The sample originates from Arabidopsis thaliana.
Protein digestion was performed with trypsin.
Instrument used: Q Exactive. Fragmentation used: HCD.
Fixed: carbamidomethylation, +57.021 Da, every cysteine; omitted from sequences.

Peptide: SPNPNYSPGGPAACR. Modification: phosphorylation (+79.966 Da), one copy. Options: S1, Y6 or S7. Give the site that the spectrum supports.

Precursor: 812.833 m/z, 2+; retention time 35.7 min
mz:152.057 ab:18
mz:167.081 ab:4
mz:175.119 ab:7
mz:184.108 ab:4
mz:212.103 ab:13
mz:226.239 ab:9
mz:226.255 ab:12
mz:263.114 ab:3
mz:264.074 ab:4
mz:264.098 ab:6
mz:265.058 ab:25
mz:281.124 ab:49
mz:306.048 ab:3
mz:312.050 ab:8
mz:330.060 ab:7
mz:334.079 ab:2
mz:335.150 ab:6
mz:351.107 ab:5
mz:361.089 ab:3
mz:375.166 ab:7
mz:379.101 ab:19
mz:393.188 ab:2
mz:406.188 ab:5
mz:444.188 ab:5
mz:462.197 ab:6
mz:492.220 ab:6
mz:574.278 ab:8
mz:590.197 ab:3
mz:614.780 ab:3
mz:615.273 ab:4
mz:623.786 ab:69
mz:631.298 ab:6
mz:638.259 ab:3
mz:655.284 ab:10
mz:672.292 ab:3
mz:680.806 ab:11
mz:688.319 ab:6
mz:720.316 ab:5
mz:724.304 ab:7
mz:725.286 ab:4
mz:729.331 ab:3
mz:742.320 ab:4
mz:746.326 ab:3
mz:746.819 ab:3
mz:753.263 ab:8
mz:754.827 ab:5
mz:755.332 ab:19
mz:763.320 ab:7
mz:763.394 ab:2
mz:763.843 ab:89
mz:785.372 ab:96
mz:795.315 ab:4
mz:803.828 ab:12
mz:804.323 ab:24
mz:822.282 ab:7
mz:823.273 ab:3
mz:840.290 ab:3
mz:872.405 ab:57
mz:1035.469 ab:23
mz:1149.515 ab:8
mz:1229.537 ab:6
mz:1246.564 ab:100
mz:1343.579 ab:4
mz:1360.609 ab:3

ion(s): b2 at 265.058, y12(2+) at 623.786 and y12 at 1246.564 | fits: S1 | does not fit: Y6. The modification must be on S1, not on S7, to fit y12(2+) at 623.786, y9 at 872.405 and y12 at 1246.564. Assigned site S1: S[Phospho]PNPNYSPGGPAACR.

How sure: 0.99
Identified fragments:
m/z 167.081: b2-H3PO4
m/z 175.119: y1
m/z 184.108: internal PN-CO
m/z 212.103: internal PN
m/z 265.058: b2
m/z 281.124: b3-H3PO4
m/z 335.150: y2
m/z 351.107: a3
m/z 361.089: b3-H2O
m/z 375.166: internal PNY
m/z 379.101: b3
m/z 393.188: y8(2+)
m/z 406.188: y3
m/z 462.197: internal PNYS
m/z 492.220: b5-H3PO4
m/z 574.278: y5
m/z 590.197: b5
m/z 614.780: y12-H2O(2+)
m/z 615.273: y12-NH3(2+)
m/z 623.786: y12(2+)
m/z 631.298: y6
m/z 655.284: b6-H3PO4
m/z 672.292: y13-NH3(2+)
m/z 680.806: y13(2+)
m/z 688.319: y7
m/z 729.331: y14(2+)
m/z 742.320: b7-H3PO4
m/z 753.263: b6
m/z 763.843: p-H3PO4(2+)
m/z 785.372: y8
m/z 803.828: p-H2O(2+)
m/z 804.323: p-NH3(2+)
m/z 822.282: b7-H2O
m/z 823.273: b7-NH3
m/z 840.290: b7
m/z 872.405: y9
m/z 1035.469: y10
m/z 1149.515: y11
m/z 1229.537: y12-NH3
m/z 1246.564: y12
m/z 1343.579: y13-NH3
m/z 1360.609: y13